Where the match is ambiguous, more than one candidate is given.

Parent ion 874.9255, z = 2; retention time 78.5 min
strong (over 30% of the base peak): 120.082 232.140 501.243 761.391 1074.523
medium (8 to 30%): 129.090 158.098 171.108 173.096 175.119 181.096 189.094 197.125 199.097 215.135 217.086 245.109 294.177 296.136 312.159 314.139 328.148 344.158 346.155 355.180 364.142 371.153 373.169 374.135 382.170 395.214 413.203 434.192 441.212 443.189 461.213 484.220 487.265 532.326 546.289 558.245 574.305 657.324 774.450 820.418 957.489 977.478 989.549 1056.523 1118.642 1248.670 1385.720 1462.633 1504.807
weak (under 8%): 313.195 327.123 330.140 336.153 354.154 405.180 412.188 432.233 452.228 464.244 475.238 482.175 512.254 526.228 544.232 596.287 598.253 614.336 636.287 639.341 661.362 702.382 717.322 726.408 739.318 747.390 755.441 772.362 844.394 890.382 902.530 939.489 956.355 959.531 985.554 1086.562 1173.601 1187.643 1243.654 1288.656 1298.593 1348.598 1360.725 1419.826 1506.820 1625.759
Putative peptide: TDFPTLPSEFIPGDGR (99%)
Formula: C79H117N19O26; Theoretical neutral mass: 1747.8417 Da; Intensity explained: 35%; Bond coverage: 10 of 15; Protein: Phosphoserine aminotransferase (serC, A4QCG9); Organism: Corynebacterium glutamicum; Residues the ladder does not order: T1-D2, T5-L6, S8-E9, P12-D14
Peak labels:
imm F: 120.082
y1: 175.119
b2: 217.086
y2: 232.140
y3-NH3: 330.140
a3: 336.153
b4-H2O: 443.189
y5-NH3: 484.220
y5: 501.243
b5-H2O: 544.232
y6: 614.336
b6-H2O: 657.324
y7: 761.391
y9: 977.478
y10-H2O: 1056.523
y10: 1074.523
y12: 1288.656
y13: 1385.720

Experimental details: The sample material stems from Corynebacterium glutamicum ATCC 13032. The study examines how the soil bacterium Corynebacterium glutamicum adjusts its proteome to iron limitation during growth in glucose minimal medium. Wild-type cells were grown with regular (36 µM) or low (1 µM) iron in biological triplicates, with technical replicates, and harvested in late exponential phase. They were analysed by shotgun nanoLC-MS/MS and SWATH-MS quantification. The sample: strain: ATCC 13032; genotype: wild type; material: cells; medium: glucose minimal medium; time: late exponential phase; treatment: regular iron; dose: 36 µM iron. The sample was digested using trypsin. Measurements were performed with TripleTOF 6600 as the instrument.